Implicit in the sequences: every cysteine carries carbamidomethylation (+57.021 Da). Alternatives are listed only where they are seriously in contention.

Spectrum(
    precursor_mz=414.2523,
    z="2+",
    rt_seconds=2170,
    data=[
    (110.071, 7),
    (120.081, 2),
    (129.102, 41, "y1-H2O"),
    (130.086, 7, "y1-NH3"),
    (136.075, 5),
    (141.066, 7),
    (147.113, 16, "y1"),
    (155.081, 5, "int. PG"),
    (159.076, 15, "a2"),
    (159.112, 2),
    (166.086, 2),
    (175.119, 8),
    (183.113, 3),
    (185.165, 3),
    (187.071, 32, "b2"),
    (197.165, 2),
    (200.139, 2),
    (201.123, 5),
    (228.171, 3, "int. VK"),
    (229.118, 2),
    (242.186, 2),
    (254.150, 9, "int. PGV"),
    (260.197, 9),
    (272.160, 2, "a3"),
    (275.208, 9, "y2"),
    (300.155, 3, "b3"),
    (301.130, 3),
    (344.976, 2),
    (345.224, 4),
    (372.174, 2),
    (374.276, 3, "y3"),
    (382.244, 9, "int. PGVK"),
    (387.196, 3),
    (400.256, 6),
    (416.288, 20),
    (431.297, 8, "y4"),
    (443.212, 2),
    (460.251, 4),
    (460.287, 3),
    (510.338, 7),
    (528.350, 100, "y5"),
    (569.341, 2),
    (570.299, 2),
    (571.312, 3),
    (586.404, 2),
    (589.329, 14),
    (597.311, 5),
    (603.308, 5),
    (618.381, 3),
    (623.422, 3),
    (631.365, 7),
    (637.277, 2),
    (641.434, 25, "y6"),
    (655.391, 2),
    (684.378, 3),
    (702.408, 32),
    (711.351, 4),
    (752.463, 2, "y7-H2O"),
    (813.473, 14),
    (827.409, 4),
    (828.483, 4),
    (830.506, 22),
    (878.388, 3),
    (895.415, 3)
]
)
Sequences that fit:
1. GELPGVKK: 99%
Modified residues: none
Monoisotopic mass: 826.4913 Da
Share of listed intensity explained: 53%
Order taken from the database: G1-E2

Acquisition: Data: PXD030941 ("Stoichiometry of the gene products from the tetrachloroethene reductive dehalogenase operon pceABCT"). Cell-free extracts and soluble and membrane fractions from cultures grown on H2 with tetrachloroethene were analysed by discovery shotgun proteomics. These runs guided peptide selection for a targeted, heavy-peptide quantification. enzyme=trypsin. Instrument for these spectra: Orbitrap Exploris 480.